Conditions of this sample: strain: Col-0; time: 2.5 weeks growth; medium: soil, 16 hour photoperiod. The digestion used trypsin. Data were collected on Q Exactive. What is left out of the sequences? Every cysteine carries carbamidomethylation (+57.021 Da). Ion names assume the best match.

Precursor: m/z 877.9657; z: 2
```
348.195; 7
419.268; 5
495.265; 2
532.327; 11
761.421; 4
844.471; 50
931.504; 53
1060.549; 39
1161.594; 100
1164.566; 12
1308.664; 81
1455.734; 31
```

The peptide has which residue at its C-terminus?
R (arginine).

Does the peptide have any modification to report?
Nope.

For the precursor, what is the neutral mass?
Applying (m/z − 1.00728) × 2 yields 1753.917 Da.

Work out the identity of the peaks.
y4	532.327
y7	844.471
y8	931.504
y9	1060.549
y10	1161.594
y11	1308.664
y12	1455.734
internal-SLF	348.195
internal-SLFF	495.265

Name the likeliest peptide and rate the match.
- VSLFFTESPTNPFLR | 0.99